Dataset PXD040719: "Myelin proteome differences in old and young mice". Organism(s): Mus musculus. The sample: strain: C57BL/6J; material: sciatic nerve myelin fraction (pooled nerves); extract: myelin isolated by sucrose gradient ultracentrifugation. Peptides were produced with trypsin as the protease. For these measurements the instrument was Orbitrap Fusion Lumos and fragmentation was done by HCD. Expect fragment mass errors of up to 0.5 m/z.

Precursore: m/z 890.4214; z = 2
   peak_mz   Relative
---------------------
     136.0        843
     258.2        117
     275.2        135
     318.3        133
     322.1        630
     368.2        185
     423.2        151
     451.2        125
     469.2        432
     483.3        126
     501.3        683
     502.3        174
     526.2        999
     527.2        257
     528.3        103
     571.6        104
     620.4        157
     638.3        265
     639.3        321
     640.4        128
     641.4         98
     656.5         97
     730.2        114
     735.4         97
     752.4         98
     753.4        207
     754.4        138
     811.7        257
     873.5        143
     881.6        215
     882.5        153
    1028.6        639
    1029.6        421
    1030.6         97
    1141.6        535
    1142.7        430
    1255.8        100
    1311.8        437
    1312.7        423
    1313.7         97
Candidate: (carb)-DYFGLLFQDHPEQK 0.85
Elemental formula: C82H114N20O25; Calculated monoisotopic mass: 1778.8264 Da; From protein: Band 4.1-like protein 2 (Epb41l2, O70318); Position in protein: 250-263; Organism: Mus musculus; Neutral mass: 1778.828 Da; Order taken from the database: F7-Q8, P11-E12, Q13-K14
Annotation: 136.0 is Imm-Y; 258.2 is y2-17; 275.2 is y2; 322.1 is b2; 451.2 is b3-18; 469.2 is b3; 483.3 is y4-18; 501.3 is y4; 502.3 is y4 M+1; 526.2 is b4; 527.2 is b4 M+1; 571.6 is y9^2+; 620.4 is y5-18; 638.3 is y5; 639.3 is b5; 640.4 is b5 M+1; 656.5 is y11^2+; 730.2 is y12^2+; 735.4 is y6-18 or b6-17; 752.4 is b6; 753.4 is y6; 811.7 is y13^2+; 1028.6 is y8; 1029.6 is y8 M+1; 1141.6 is y9; 1142.7 is y9 M+1; 1311.8 is y11; 1312.7 is y11 M+1